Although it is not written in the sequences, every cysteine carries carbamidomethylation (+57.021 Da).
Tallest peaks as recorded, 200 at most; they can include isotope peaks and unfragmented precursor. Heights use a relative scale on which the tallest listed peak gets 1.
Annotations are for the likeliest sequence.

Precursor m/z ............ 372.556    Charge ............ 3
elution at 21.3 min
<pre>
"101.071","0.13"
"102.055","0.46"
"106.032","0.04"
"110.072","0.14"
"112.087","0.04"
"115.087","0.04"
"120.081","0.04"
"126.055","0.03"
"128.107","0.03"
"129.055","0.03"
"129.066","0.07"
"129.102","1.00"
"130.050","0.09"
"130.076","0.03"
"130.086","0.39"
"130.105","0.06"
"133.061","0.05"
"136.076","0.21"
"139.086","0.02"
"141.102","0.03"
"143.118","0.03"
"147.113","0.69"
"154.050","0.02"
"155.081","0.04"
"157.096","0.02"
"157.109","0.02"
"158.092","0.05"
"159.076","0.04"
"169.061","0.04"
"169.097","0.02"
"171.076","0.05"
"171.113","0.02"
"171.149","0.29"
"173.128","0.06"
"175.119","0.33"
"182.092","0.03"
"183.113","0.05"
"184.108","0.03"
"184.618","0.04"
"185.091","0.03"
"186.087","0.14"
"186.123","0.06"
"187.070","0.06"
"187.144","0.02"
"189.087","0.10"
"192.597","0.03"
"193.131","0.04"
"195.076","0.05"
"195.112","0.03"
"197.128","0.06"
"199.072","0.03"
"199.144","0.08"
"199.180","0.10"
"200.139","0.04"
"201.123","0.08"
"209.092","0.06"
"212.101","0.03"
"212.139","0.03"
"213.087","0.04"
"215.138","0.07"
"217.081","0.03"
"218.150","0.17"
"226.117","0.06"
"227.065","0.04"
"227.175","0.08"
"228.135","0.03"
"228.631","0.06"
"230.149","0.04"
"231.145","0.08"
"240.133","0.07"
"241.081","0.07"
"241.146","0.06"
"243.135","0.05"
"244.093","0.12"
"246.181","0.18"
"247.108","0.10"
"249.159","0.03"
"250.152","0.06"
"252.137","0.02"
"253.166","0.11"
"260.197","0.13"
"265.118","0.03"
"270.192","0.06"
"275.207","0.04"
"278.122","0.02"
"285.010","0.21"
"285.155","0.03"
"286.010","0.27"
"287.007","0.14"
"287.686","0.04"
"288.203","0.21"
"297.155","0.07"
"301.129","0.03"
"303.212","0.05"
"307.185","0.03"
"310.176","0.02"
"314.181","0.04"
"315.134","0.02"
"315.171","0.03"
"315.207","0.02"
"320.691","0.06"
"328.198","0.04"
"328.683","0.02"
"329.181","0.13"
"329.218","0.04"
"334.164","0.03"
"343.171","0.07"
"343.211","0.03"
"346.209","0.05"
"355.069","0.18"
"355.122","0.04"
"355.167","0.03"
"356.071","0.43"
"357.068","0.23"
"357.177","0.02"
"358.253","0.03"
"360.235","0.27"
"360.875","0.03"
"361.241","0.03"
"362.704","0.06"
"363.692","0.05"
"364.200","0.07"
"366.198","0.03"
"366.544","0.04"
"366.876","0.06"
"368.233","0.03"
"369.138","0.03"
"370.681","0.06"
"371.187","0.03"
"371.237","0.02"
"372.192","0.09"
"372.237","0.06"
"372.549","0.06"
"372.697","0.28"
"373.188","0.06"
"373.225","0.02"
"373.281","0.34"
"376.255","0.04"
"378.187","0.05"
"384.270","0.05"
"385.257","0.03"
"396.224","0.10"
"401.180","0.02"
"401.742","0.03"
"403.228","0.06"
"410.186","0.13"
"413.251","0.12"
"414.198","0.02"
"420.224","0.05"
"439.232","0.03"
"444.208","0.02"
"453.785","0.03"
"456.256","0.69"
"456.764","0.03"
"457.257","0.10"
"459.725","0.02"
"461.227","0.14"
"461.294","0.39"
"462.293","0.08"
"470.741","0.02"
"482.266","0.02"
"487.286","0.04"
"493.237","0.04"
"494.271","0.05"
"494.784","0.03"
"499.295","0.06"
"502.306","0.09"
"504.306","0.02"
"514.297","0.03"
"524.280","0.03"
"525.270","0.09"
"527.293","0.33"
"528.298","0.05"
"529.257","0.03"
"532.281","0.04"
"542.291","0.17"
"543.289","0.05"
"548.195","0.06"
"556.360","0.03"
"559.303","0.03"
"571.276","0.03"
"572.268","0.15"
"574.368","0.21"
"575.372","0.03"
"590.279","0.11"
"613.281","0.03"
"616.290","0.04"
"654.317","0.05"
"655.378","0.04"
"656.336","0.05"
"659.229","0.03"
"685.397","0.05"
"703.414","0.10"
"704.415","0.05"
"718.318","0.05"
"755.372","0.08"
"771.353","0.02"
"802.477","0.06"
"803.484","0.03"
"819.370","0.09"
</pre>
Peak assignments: 175.12 (y1+), 303.21 (y2+), 360.24 (y3+), 231.15 (y4++), 574.37 (y5+), 287.69 (y5++), 703.41 (y6+), 802.48 (y7+), 401.74 (y7++), 186.12 (b2+), 314.18 (b3+), 413.25 (b4+), 542.29 (b5+), 655.38 (b6+), 157.11 (y1-H2O+), 158.09 (y1-NH3+), 343.21 (y3-NH3+), 556.36 (y5-H2O+), 685.40 (y6-H2O+), 456.76 (y8-H2O++), 169.10 (b2-NH3+), 297.16 (b3-NH3+), 396.22 (b4-NH3+), 524.28 (b5-H2O+), 525.27 (b5-NH3+), 385.26 (a4+), 514.30 (a5+), 366.88 (p-NH3+++), 101.07 (imm. Q), 102.06 (imm. E), 112.09 (imm. R-NH3), 361.24 (y3+ isotope), 575.37 (y5+ isotope), 704.42 (y6+ isotope), 803.48 (y7+ isotope)
Peptide call: KGQVELTGKR, high
Backbone bonds with an ion: 8 of 9 | Protein match: Alkyldihydroxyacetonephosphate synthase, peroxisomal (Agps, Q8C0I1)
Another precursor seems to contribute: IRADAEDQAK (3+, m/z 372.86): 147.11 (y1+), 218.15 (y2+), 270.19 (b2+), 346.21 (y3+), 456.26 (b4+), 527.29 (b5+), 590.28 (y5+), 656.34 (b6+)

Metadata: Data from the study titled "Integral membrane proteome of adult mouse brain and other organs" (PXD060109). The biological source of the sample is Mus musculus. Peptides were produced with trypsin as the protease.